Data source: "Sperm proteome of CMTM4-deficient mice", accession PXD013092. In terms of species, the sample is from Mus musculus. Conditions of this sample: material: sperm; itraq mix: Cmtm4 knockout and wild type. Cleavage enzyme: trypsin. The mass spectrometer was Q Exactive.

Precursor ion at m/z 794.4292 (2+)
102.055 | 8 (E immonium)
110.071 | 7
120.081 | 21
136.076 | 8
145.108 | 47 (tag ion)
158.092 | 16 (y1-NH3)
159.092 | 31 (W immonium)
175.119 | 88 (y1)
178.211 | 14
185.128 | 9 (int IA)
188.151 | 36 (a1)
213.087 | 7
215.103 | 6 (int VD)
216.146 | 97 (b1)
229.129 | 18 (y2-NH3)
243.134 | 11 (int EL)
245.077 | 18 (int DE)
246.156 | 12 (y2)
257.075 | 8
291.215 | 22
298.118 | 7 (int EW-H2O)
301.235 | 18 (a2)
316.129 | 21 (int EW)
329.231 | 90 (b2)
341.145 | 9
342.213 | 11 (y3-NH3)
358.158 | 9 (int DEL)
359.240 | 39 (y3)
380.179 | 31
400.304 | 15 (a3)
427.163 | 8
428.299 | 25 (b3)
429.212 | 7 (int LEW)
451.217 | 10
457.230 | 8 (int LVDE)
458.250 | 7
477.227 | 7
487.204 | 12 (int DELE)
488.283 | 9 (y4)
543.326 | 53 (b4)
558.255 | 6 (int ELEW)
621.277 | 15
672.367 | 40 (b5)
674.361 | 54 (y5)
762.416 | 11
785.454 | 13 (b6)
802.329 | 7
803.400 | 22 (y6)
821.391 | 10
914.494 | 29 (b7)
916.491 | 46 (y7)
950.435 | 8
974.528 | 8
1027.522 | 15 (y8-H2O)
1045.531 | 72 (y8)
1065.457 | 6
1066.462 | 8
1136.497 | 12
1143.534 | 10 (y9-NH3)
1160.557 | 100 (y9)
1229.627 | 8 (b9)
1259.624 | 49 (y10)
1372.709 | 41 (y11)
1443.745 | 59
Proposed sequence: [iTRAQ4plex]-ALVDELEWEIAR (confident)
Elemental formula: C69[13C]3H114N17[15N]O22 | Theoretical neutral mass: 1586.8426 Da | Intensity explained: 80% | Bond coverage: 11 of 11 | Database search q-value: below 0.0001 | Source protein: Protein canopy homolog 2 (Cnpy2, Q9QXT0) | Organism: Mus musculus | Measured neutral mass: 1586.844 Da | Order not shown by the fragments: none